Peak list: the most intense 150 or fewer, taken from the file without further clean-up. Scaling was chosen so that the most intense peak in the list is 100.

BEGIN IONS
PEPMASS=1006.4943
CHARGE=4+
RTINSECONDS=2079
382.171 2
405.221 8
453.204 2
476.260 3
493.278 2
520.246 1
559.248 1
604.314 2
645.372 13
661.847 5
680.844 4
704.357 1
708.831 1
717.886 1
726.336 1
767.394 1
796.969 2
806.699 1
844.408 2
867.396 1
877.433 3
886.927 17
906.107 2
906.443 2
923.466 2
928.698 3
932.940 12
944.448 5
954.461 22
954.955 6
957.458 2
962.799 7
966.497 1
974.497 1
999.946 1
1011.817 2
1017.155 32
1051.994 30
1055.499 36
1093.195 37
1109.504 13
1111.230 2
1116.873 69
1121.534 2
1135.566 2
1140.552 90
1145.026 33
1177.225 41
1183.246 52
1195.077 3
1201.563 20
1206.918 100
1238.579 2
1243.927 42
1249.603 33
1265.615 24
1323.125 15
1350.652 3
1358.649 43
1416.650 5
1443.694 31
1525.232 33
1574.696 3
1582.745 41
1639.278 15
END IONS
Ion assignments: 645.372 = y6, 923.466 = y8, 661.847 = y11(2+), 886.927 = y15(2+), 944.448 = y16(2+), 1051.994 = y18(2+), 1109.504 = y19(2+), 1145.026 = y20(2+), 1201.563 = y21(2+), 1265.615 = y22(2+), 1323.125 = y23(2+), 1358.649 = y24(2+), 906.107 = y24(3+), 1443.694 = y26(2+), 962.799 = y26(3+), 1525.232 = y27(2+), 1017.155 = y27(3+), 1582.745 = y28(2+), 1055.499 = y28(3+), 1639.278 = y29(2+), 1093.195 = y29(3+), 1116.873 = y30(3+), 1140.552 = y31(3+), 1183.246 = y32(3+), 1206.918 = y33(3+), 1249.603 = y34(3+), 604.314 = b5, 974.497 = b9, 957.458 = b9-17, 906.443 = y24(3+) isotope
Top candidate: YLQAQAAIDYGIADKIADSQDSSFEKRDYDGTLAQR
Match confidence: almost certain
Mods: none; Formula: C174H268N48O62; Precursor mass error: +4.7 ppm; Explained intensity: 81%; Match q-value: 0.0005; Neutral mass: 4021.948 Da

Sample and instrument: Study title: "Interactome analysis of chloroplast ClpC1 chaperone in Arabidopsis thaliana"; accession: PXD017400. Organism(s): Arabidopsis thaliana. In vivo substrate trapping of the chloroplast chaperone CLPC1 in Arabidopsis thaliana. Rosette leaf extracts from plants expressing STREPII-tagged CLPC1 wild type or a Walker B trap mutant were affinity purified and analysed by gel-slice LC-MS/MS to find enriched interactors. Proteins were digested with trypsin. Instrument: Q Exactive.